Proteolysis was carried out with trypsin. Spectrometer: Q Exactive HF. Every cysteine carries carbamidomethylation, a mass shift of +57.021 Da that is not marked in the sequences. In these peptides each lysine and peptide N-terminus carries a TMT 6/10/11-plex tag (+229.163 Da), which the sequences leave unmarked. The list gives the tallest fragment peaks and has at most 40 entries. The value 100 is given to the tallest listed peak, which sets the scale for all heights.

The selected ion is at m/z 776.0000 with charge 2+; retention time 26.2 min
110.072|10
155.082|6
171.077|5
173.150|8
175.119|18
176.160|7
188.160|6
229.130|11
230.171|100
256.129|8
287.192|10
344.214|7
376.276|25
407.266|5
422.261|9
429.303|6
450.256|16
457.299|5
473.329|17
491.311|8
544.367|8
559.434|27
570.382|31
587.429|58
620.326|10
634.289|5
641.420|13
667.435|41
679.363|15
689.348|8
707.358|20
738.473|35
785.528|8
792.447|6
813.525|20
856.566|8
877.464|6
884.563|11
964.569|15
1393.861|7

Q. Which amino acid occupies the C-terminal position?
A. The residue is lysine (K).

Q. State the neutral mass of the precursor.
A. The value is 1549.985 Da, the product of (m/z − 1.00728) and 2.

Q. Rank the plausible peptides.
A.
* KPEAPPPK | 99%

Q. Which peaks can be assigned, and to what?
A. 230.171 whole tag; 587.429 b1; 667.435 y4; 738.473 y5; 570.382 y3; 559.434 a1; 376.276 y1; 813.525 b3; 473.329 y2; 964.569 y7; 884.563 b4; 491.311 b5 2+; 856.566 a4; 785.528 a3

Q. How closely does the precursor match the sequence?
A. The m/z calculates to 775.9973, so the error is +3.5 ppm.